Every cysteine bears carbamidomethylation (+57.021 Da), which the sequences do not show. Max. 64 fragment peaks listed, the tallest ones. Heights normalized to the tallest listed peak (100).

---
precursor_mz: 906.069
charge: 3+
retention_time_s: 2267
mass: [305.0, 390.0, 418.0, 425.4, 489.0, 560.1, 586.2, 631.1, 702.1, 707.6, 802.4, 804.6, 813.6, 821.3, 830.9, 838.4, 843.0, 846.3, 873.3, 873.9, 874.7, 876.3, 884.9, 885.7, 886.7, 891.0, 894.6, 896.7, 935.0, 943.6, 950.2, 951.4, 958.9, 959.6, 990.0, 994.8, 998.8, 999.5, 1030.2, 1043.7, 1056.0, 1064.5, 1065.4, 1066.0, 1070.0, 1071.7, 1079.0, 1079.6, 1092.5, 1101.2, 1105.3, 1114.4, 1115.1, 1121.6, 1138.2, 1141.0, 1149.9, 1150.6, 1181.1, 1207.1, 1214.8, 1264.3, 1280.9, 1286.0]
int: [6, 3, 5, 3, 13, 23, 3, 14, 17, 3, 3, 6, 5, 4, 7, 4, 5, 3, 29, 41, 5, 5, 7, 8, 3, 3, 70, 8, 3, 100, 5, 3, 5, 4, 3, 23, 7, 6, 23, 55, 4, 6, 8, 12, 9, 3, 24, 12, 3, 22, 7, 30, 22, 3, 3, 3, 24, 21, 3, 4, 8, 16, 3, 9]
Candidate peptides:
* (ac)-M(ox)DLAAAAEPGAGS(ph)QHPEVRDEVAEK - confident
PTMs: acetylation on the N-terminus, oxidation on M1 and phosphorylation on S13 | Elemental formula: C109H175N32O45PS | Calculated monoisotopic mass: 2715.1847 Da | Matched intensity: 69% | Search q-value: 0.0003 | From protein: DNA replication licensing factor MCM6 (Mcm6, P97311) | Protein positions: 1-25 | Taxon: Mus musculus | Precursor neutral mass: 2715.185 Da
Labelled peaks:
mz,ion
305.0,b2
390.0,a3
418.0,b3
489.0,b4
560.1,b5
586.2,y10 2+
631.1,b6
702.1,b7
802.4,y13 2+
830.9,y14 2+
846.3,y7
873.3,precursor-H3PO4 3+
894.6,y16 2+ or y17-H3PO4 2+
943.6,y17 2+
958.9,y18-H3PO4 2+
994.8,y19-H3PO4 2+
1030.2,y20-H3PO4 2+
1043.7,y19 2+
1065.4,y21-H3PO4 2+
1070.0,y20-H2O 2+
1079.0,y20 2+
1101.2,y22-H3PO4 2+
1114.4,y21 2+
1149.9,y22 2+
1214.8,y24-H3PO4 2+
1264.3,y24 2+
1286.0,b24 2+

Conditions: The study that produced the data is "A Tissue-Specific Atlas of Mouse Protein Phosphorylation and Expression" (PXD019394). Source organism: Mus musculus. The sample: run type: fraction series; material: testis; extract: phosphopeptides, SCX-IMAC enrichment; fraction: 6. The digestion used trypsin. For these measurements the instrument was LTQ Orbitrap and fragmentation was done by CID. Low-resolution MS/MS; allow 0.5 m/z on fragment masses.